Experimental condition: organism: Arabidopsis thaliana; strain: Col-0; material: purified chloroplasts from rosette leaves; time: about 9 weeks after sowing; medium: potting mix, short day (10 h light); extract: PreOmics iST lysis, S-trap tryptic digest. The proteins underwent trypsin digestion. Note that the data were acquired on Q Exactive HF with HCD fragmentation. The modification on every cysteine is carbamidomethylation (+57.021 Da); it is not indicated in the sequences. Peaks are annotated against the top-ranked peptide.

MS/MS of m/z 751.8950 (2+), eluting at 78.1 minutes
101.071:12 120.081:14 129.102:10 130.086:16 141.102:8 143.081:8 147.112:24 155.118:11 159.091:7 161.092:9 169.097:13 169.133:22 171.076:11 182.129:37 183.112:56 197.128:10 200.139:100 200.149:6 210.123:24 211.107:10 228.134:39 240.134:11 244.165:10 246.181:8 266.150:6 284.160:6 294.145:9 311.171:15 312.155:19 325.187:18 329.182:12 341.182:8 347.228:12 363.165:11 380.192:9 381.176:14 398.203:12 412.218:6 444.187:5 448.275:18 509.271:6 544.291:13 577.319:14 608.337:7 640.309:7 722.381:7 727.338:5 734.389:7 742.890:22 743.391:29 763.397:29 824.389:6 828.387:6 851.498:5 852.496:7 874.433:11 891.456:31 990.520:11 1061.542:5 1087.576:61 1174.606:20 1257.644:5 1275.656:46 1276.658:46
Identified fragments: [(101.07, "a1"), (129.10, "y1-H2O"), (130.09, "y1-NH3"), (147.11, "y1"), (159.09, "W immonium"), (169.13, "internal PV-CO"), (197.13, "internal PV"), (200.14, "a2"), (210.12, "b2-H2O"), (211.11, "b2-NH3"), (228.13, "b2"), (246.18, "y2"), (266.15, "internal SPV-H2O"), (284.16, "internal SPV"), (311.17, "b3-H2O"), (312.16, "b3-NH3"), (325.19, "internal PVQ"), (329.18, "b3"), (347.23, "y3"), (398.20, "b4-H2O"), (412.22, "internal SPVQ"), (444.19, "internal QWE"), (448.28, "y4"), (544.29, "y9++"), (577.32, "y5"), (640.31, "internal PVQWE"), (722.38, "b7-H2O"), (742.89, "parent-H2O++"), (743.39, "parent-H2O++ 13C"), (763.40, "y6"), (874.43, "y7-NH3"), (891.46, "y7"), (990.52, "y8"), (1087.58, "y9"), (1174.61, "y10"), (1257.64, "y11-H2O"), (1275.66, "y11"), (1276.66, "y11 13C")]
Peptide: QVTSPVQWETTVK [almost certain]
Modifications: none
Calculated mass: 1501.7777 Da
Neutral mass: 1501.775 Da